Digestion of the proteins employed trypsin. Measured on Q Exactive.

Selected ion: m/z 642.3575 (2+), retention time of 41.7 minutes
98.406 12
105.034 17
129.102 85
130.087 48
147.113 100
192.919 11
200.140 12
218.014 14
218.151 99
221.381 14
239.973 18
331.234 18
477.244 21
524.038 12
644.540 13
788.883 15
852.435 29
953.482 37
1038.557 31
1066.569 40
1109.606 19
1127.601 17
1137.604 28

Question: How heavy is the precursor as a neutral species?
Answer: First m/z − 1.00728, then × 2: 1282.700 Da.

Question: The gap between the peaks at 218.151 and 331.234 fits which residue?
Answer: The separation is 113.083, consistent with leucine or isoleucine (L/I) at residue mass 113.084.

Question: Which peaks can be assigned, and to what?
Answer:
| m/z | ion |
|---|---|
| 129.102 | y1-H2O |
| 130.087 | y1-NH3 |
| 147.113 | y1 |
| 200.140 | y2-H2O |
| 218.151 | y2 |
| 331.234 | y3 |
| 477.244 | b8++ |
| 852.435 | b7 |
| 953.482 | b8 |
| 1066.569 | b9 |
| 1109.606 | y10-H2O |
| 1127.601 | y10 |
| 1137.604 | b10 |

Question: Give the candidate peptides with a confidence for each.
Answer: RHQTLSETLAK
Probability: 99%